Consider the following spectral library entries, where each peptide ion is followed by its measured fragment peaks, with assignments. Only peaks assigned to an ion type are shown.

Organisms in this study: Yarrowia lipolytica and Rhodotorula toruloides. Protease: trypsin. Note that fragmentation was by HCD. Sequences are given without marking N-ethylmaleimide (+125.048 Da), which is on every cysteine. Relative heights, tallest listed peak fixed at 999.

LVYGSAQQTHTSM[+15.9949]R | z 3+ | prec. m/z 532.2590
136.075, 112 "imm. Y"
185.165, 382 "a2"
213.160, 135 "b2"
221.091, 27 "internal-YG"
461.542, 62 "y12^3"
494.218, 27 "y8-NH3^2"
502.731, 27 "y8^2"
510.236, 44 "y4"
538.253, 30 "y9^2"
572.763, 24 "y10-H2O^2"
578.283, 47 "y11-CH4SO^2"
581.770, 101 "y10^2"
583.295, 31 "y5-CH4SO"
601.271, 34 "y11-H2O^2"
601.770, 42 "y11-NH3^2"
610.281, 313 "y11^2"
647.295, 44 "y5"
659.813, 258 "y12-CH4SO^2"
682.808, 106 "y12-H2O^2"
691.813, 999 "y12^2"
741.351, 39 "y13^2"
748.341, 51 "y6"
876.402, 57 "y7"
940.463, 28 "y8-CH4SO"
1004.466, 38 "y8"
Chance of being right: 0.99

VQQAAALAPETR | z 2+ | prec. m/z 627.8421
158.091, 38 "y1-NH3"
175.118, 371 "y1"
199.105, 28 "internal-PE-CO"
200.101, 57 "internal-QA"
200.138, 29 "a2"
211.107, 130 "b2-NH3"
214.117, 23 "internal-AAA"
227.101, 64 "internal-PE"
228.133, 462 "b2"
257.123, 73 "internal-QQ"
271.139, 37 "internal-QAA"
276.165, 128 "y2"
328.161, 29 "internal-QQA"
342.177, 23 "internal-QAAA"
356.192, 189 "b3"
427.229, 74 "b4"
480.256, 34 "b5-H2O"
485.232, 54 "y4-NH3"
498.267, 49 "b5"
502.260, 469 "y4"
505.273, 191 "y10-H2O^2"
514.281, 57 "y10^2"
569.302, 185 "b6"
573.297, 503 "y5"
682.388, 42 "b7"
686.381, 486 "y6"
753.421, 35 "b8"
757.418, 528 "y7"
828.454, 729 "y8"
899.492, 757 "y9"
1009.534, 43 "y10-H2O"
1010.526, 106 "y10-NH3"
1027.549, 999 "y10"
1138.576, 75 "y11-NH3"
Chance of being right: 0.99

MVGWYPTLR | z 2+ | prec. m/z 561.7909
136.075, 57 "imm. Y"
159.090, 70 "imm. W"
175.118, 46 "y1"
203.120, 695 "a2"
216.112, 43 "internal-GW-CO"
231.115, 201 "b2"
244.107, 77 "internal-GW"
288.137, 83 "b3"
343.174, 20 "internal-VGW"
407.170, 27 "internal-GWY"
446.221, 80 "a4"
469.277, 26 "y4-NH3"
474.217, 32 "b4"
486.302, 323 "y4"
496.274, 13 "y8^2"
609.284, 13 "a5"
637.275, 20 "b5"
649.365, 386 "y5"
835.445, 93 "y6"
892.466, 999 "y7"
991.533, 97 "y8"
Chance of being right: 0.99

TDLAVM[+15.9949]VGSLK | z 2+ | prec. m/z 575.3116
129.101, 115 "y1-H2O"
130.085, 73 "y1-NH3"
147.111, 145 "y1"
189.086, 169 "a2"
217.080, 677 "b2"
330.165, 350 "b3"
375.214, 115 "y7^2"
401.202, 203 "b4"
404.247, 144 "y4"
467.274, 197 "y9^2"
503.320, 159 "y5"
586.352, 119 "y6-CH4SO"
650.353, 477 "y6"
685.420, 156 "y7-CH4SO"
749.420, 779 "y7"
756.456, 231 "y8-CH4SO"
820.458, 999 "y8"
869.544, 84 "y9-CH4SO"
933.539, 435 "y9"
1048.558, 78 "y10"
Chance of being right: 0.99